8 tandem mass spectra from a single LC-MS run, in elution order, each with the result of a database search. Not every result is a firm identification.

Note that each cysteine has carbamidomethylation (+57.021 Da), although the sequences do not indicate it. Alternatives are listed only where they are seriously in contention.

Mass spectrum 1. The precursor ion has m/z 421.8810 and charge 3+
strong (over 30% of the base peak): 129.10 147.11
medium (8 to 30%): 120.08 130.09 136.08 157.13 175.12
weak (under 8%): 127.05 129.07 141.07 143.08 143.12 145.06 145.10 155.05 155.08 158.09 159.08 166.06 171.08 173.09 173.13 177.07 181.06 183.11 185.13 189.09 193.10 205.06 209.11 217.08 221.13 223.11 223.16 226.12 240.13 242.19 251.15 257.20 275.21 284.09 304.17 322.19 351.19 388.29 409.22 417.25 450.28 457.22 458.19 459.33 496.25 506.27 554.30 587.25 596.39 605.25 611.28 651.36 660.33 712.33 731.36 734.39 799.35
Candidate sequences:
1. RHGLSTDSSFR via the M+1 peak (98%)
Bonds covered: 8 of 10 | Measured neutral mass: 1262.621 Da (M+1 peak)
Peak identities:
immonium F: 120.08
y(1): 175.12
y(4): 496.25
y(2): 322.19
b(3): 351.19
y(5): 611.28
y(2)-H2O: 304.17
y(3): 409.22
y(6): 712.33
y(1)-NH3: 158.09
y(7): 799.35

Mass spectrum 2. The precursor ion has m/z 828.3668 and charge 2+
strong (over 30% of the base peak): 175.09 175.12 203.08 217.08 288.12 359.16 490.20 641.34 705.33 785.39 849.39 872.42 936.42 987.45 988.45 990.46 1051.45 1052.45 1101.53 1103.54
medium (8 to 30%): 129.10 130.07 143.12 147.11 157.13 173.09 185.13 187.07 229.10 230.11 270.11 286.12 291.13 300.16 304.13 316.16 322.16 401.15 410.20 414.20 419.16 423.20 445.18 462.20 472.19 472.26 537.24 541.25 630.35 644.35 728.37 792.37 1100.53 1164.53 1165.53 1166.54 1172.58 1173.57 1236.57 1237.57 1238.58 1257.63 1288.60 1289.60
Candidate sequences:
1. MATDALDSGSPANTM[+15.9949]R via the M+2 peak (99%)
Bonds covered: 13 of 15 | Measured neutral mass: 1654.719 Da (M+2 peak)
Peak identities:
b(2): 203.08
a(2): 175.09
int. ATD: 288.12
y(6): 705.33
y(10)-CH4SO isotope: 988.45
y(10) isotope: 1052.45
y(6)-CH4SO: 641.34
y(9)-CH4SO: 872.42
y(10)-CH4SO: 987.45
y(9): 936.42
y(1): 175.12
y(10): 1051.45
y(8)-CH4SO: 785.39
int. ATDA: 359.16
y(8): 849.39
y(11)-CH4SO isotope: 1101.53
b(5): 490.20
y(11) 2nd isotope: 1166.54
b(3): 304.13
b(4): 419.16
y(11) isotope: 1165.53
y(11)-CH4SO: 1100.53
y(11): 1164.53
int. DAL: 300.16
y(7)-CH4SO: 728.37
int. ATD-H2O: 270.11
y(7): 792.37
y(3): 423.20
b(4)-H2O: 401.15
a(5): 462.20
b(5)-H2O: 472.19
b(3)-H2O: 286.12
y(4): 537.24
y(2): 322.16

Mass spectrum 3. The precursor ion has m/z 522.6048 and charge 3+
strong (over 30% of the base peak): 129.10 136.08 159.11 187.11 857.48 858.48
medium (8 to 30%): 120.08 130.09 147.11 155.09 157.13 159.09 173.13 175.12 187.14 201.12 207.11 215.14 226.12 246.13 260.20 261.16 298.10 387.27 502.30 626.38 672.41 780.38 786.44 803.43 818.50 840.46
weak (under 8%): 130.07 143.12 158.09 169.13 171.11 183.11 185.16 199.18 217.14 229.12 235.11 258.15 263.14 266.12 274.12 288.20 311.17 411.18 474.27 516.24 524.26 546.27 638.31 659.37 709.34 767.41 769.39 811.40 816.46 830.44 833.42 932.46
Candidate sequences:
1. HCLINAAHQFLNK (99%)
Bonds covered: 8 of 12 | Measured neutral mass: 1564.793 Da
Peak identities:
y(1)-H2O: 129.10
y(1): 147.11
immonium F: 120.08
y(1)-NH3: 130.09
b(2): 298.10
y(2): 261.16
b(7): 780.38
b(5): 638.31
b(4): 524.26
b(6): 709.34
y(6)-NH3: 769.39
b(3): 411.18

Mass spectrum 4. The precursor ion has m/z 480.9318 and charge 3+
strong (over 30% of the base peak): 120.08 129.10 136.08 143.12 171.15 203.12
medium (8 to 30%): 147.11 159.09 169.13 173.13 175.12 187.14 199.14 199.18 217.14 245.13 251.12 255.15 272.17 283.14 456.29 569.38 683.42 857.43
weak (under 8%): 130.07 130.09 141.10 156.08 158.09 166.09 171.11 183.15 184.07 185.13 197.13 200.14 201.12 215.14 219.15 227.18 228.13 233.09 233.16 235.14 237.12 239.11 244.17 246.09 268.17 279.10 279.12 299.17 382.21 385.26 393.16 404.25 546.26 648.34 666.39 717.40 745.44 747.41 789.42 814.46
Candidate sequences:
1. VVYDAFDIIKEK via the M+1 peak (40%)
Measured neutral mass: 1439.774 Da (M+1 peak)
Peak identities:
immonium F: 120.08
immonium Y: 136.08
y(1)-H2O: 129.10
a(2): 171.15
b(2): 199.14
y(1): 147.11
y(1)-NH3: 130.09
y(3): 404.25
y(6): 745.44

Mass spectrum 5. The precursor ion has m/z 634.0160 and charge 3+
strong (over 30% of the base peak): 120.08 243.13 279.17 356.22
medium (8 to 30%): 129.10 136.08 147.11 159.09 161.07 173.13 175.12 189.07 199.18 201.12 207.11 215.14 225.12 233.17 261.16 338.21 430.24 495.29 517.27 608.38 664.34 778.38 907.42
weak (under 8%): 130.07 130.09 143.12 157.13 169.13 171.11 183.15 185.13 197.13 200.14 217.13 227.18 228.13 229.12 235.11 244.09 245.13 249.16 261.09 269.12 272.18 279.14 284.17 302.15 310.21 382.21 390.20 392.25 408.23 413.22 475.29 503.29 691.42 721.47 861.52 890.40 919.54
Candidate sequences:
1. LPNGLIIASLENFSPASR via the M+1 peak (99%)
Bonds covered: 10 of 17 | Measured neutral mass: 1899.026 Da (M+1 peak)
Peak identities:
immonium F: 120.08
y(5): 517.27
y(4): 430.24
y(7): 778.38
y(1): 175.12
b(6): 608.38
y(6): 664.34
y(8): 907.42
b(5): 495.29
y(4)-NH3++: 207.11
b(9)-H2O: 861.52
b(4): 382.21
b(7): 721.47
y(8)-NH3: 890.40
a(2): 183.15
y(2)-NH3: 245.13
y(4)-NH3: 413.22
int. PNG: 269.12

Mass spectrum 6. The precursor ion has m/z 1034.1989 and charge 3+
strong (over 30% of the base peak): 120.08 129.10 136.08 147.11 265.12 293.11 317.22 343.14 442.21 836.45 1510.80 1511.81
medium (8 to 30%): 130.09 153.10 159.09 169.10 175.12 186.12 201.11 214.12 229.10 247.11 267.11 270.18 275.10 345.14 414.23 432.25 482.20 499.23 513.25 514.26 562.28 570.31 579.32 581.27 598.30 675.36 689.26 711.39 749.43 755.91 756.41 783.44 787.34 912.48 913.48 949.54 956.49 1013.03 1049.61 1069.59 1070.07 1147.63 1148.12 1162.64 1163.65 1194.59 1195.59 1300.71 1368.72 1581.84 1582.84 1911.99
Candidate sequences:
1. EFAPM[+15.9949]NVGVILSGGQ[+0.9840]APGGHNVISGLFDGIK via the M+2 peak (40%)
2. EFAPM[+15.9949]NVGVILSGGQAPGGHN[+0.9840]VISGLFDGIK via the M+2 peak (35%)
3. EFAPM[+15.9949]NVGVILSGGQAPGGHNVISGLFDGIK via the M+3 peak (15%)
Measured neutral mass: 3099.575 Da (M+2 peak)
Peak identities, taking the likeliest candidate:
y(15) isotope: 1511.81
y(3): 317.22
y(15): 1510.80
y(1): 147.11
y(1)-H2O: 129.10
immonium F: 120.08
y(8): 836.45
y(15)++ isotope: 756.41
y(9): 949.54
int. GVI: 270.18
y(20)++: 956.49
y(21)++: 1013.03
y(1)-NH3: 130.09
y(22)++: 1069.59
y(11) isotope: 1163.65
y(16) isotope: 1582.84
y(5): 579.32
y(24)++: 1147.63
y(15)++: 755.91
b(7)-H2O: 787.34
y(11): 1162.64
y(4): 432.25
y(7): 749.43
y(20): 1911.99
b(25)-NH3++: 1195.59
int. PGGHNV: 562.28
y(16): 1581.84
b(6)-NH3: 689.26

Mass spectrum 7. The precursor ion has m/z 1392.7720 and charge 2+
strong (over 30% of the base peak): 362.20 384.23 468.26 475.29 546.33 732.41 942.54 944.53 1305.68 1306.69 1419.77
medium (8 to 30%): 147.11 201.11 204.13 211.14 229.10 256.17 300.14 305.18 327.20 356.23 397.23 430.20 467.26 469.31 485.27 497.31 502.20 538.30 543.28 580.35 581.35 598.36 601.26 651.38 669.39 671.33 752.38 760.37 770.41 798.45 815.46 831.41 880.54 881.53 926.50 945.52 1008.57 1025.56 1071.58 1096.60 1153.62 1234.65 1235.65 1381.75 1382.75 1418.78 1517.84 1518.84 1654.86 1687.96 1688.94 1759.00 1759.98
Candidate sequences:
1. AALAGLTAEQVAGLVIAYEPIWAIGTGK via the M+1 peak (99%)
Bonds covered: 24 of 27 | Measured neutral mass: 2783.529 Da (M+1 peak)
Peak identities:
y(9): 942.54
y(4): 362.20
y(7): 732.41
y(6): 546.33
y(12) isotope: 1306.69
y(5): 475.29
y(12): 1305.68
y(13) isotope: 1419.77
int. PIWA: 468.26
b(5): 384.23
y(13): 1418.78
b(10): 926.50
y(10): 1071.58
b(11): 1025.56
y(11) isotope: 1235.65
y(11): 1234.65
b(6): 497.31
y(14) isotope: 1518.84
int. PIWAI: 581.35
b(9): 798.45
b(7): 598.36
y(14): 1517.84
b(8)-H2O: 651.38
y(17): 1759.00
y(16): 1687.96
b(8): 669.39
b(3): 256.17
b(7)-H2O: 580.35
y(2): 204.13
int. PI: 211.14
a(6): 469.31
a(5): 356.23
b(4): 327.20
b(12): 1096.60
y(1): 147.11
b(13): 1153.62
int. PIW: 397.23
y(3): 305.18

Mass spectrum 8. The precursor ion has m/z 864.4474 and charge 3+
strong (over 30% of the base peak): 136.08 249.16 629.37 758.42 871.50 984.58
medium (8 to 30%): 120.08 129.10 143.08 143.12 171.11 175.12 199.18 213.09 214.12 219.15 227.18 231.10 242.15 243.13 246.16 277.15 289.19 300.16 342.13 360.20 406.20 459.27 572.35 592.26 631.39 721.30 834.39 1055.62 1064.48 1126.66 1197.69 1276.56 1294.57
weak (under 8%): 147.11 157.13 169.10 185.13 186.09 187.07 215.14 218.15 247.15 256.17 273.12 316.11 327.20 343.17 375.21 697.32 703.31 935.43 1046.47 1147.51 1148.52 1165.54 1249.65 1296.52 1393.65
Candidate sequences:
1. YLEGEEITETEVAAALIEGIVNAR via the M+1 peak (99%)
Bonds covered: 21 of 23 | Measured neutral mass: 2590.320 Da (M+1 peak)
Peak identities:
y(6): 629.37
y(7): 758.42
y(8): 871.50
a(2): 249.16
y(9): 984.58
immonium Y: 136.08
b(11): 1294.57
b(2): 277.15
y(4): 459.27
y(10): 1055.62
y(1): 175.12
y(3): 360.20
b(7): 834.39
int. LI-CO: 199.18
y(5): 572.35
y(11): 1126.66
y(2): 246.16
b(11)-H2O: 1276.56
int. VA: 171.11
b(6): 721.30
int. LE: 243.13
int. LEG: 300.16
int. TE: 231.10
int. AA: 143.08
y(12): 1197.69
int. VA-CO: 143.12
b(3): 406.20
int. LI: 227.18
b(9): 1064.48
b(5): 592.26
int. TE-H2O: 213.09
int. VN: 214.12
int. VAA: 242.15
b(8): 935.43
y(3)-NH3: 343.17
b(10)-H2O: 1147.51
int. AL-CO: 157.13
int. EGE: 316.11
int. IT: 215.14
int. AAL: 256.17
int. AL: 185.13
b(12): 1393.65
b(10): 1165.54
b(9)-H2O: 1046.47
int. EG: 187.07
int. NA: 186.09
int. IVN: 327.20

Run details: The protein sample was treated with trypsin for digestion. Peptides were fragmented with HCD and the spectra were recorded on Q Exactive HF.